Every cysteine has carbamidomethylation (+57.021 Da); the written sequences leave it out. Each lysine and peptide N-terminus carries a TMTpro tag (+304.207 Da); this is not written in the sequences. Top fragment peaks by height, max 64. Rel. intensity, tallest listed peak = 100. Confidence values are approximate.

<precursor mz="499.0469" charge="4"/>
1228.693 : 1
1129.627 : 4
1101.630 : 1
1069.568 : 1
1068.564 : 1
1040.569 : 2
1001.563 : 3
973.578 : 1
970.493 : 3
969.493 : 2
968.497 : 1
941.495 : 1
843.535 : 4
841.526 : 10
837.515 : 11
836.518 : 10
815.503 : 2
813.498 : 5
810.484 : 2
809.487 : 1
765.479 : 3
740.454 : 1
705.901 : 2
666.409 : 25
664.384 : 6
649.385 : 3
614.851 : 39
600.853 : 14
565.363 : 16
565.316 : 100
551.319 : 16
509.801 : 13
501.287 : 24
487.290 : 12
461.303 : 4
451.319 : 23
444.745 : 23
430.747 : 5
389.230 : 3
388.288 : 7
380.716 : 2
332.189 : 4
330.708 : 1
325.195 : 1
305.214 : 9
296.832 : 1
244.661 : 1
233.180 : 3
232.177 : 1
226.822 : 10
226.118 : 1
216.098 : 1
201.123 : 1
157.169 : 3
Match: SRDPQLQVVTNK, probability 0.99
Calculated mass: 1992.1613 Da; Explained intensity: 66%; Bonds covered: 9 of 11; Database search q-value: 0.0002; Neutral mass: 1992.158 Da
Identified fragments: 201.12 internal-VT; 216.10 internal-TN; 226.12 internal-PQ; 305.21 cleaved tag; 325.20 y3-NH3++; 332.19 b3++; 380.72 b4++; 444.75 b5++; 451.32 y1; 501.29 b6++; 565.32 b7++; 565.36 y2; 614.85 b8++; 649.39 y3-NH3; 664.38 b9++; 666.41 y3; 705.90 b10-H2O++; 765.48 y4; 973.58 a6; 1001.56 b6; 1101.63 a7; 1129.63 b7; 1228.69 b8

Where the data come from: The proteins were cleaved with trypsin. The spectra were recorded on Orbitrap Fusion Lumos.